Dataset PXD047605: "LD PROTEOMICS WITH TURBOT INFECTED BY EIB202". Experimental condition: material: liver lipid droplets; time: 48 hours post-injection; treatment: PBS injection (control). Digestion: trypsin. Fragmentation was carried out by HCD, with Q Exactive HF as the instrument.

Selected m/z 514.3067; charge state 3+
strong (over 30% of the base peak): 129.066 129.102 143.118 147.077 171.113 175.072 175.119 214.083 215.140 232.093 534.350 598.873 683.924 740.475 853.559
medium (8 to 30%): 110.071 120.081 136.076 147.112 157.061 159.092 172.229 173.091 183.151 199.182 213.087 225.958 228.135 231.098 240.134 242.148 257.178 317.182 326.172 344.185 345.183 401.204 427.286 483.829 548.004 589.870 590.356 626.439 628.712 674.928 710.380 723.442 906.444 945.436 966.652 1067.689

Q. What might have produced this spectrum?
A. SSGLETLLNIPIKR [99%]

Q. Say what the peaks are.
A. 175.119: y1, 257.178: y4²⁺, 626.439: y5, 740.475: y6, 853.559: y7, 427.286: y7²⁺, 966.652: y8, 483.829: y8²⁺, 1067.689: y9, 534.350: y9²⁺, 598.873: y10²⁺, 683.924: y12²⁺, 175.072: b2, 232.093: b3, 345.183: b4, 723.442: y6-NH3, 589.870: y10-H2O²⁺, 590.356: y10-NH3²⁺, 674.928: y12-H2O²⁺, 157.061: b2-H2O, 214.083: b3-H2O, 147.077: a2, 317.182: a4, 143.118: int. GL-CO, 171.113: int. GL, 213.087: int. ET-H2O, 215.140: int. TL, 228.135: int. LN, 231.098: int. ET, 326.172: int. LET-H2O, 344.185: int. LET, 401.204: int. GLET